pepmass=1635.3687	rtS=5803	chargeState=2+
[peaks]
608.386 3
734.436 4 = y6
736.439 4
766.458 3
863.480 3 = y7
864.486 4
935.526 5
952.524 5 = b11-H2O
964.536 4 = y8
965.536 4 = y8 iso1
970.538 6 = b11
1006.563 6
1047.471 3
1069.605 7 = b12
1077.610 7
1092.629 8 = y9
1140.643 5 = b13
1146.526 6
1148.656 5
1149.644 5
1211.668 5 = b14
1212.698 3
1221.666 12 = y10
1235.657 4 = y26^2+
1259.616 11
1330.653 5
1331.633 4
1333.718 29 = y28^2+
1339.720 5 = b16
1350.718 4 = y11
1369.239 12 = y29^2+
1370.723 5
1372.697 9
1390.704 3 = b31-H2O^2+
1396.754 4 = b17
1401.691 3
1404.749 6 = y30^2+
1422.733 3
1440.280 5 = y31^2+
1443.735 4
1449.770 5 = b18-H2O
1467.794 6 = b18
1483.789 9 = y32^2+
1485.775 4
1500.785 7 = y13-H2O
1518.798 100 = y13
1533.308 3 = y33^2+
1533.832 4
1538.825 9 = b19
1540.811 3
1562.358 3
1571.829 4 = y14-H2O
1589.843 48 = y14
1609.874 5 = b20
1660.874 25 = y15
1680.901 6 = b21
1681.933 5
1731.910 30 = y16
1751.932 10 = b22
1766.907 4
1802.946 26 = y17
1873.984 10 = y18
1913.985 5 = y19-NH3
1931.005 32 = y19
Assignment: FGVSAAAPVAVVAAGAGAAAAAPAEEKTEFDVILK [almost certain]
Mods: none | Elemental formula: C148H237N37O46 | Intensity explained: 80% | Bond coverage: 24 of 34 | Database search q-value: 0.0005 | Precursor neutral mass: 3268.723 Da

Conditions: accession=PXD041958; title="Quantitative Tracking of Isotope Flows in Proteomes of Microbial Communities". The sample: organism: acid mine drainage microbial community; material: biofilm; time: time point 0; setting: laboratory bioreactor, 40 °C, aerobic. The digesting enzyme was trypsin. MS2 spectra: CID, acquired on LTQ Orbitrap Velos.